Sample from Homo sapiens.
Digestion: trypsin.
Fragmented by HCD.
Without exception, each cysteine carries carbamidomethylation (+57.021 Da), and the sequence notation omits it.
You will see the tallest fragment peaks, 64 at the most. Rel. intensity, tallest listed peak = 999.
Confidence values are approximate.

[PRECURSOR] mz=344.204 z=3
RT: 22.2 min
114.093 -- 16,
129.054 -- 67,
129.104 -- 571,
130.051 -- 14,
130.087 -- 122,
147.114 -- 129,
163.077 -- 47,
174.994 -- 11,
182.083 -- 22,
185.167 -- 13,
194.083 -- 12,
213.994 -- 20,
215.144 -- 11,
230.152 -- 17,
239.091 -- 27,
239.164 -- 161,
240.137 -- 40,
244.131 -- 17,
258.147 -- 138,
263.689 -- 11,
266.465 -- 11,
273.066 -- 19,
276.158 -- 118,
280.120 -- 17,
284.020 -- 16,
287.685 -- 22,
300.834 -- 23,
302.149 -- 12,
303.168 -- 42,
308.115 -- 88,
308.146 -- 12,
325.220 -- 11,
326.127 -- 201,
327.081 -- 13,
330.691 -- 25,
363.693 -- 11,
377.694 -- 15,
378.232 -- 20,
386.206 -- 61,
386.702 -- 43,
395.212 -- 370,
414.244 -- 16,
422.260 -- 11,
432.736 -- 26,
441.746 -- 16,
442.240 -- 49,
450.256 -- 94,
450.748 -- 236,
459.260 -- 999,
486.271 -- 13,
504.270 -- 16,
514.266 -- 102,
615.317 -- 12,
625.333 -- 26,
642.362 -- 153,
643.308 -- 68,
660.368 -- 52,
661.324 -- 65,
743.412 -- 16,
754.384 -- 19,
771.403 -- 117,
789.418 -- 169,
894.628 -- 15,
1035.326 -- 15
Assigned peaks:
* 129.104 = y1-18
* 130.087 = y1-17
* 147.114 = y1
* 258.147 = y2-18
* 276.158 = y2
* 330.691 = y5(2+)
* 378.232 = b6(2+)
* 386.206 = y6-18(2+)
* 386.702 = y6-17(2+)
* 395.212 = y6(2+)
* 450.256 = y7-18(2+)
* 450.748 = y7-17(2+)
* 459.260 = y7(2+)
* 504.270 = y4
* 514.266 = int. ERVE
* 642.362 = y5-18
* 660.368 = y5
* 771.403 = y6-18
* 789.418 = y6
Putative peptide: IKERVEEK, 99%
PTMs: none
Share of listed intensity explained: 72%
Backbone bonds with an ion: 6 of 7
Taxon: Homo sapiens
Residues the ladder does not order: V5-E6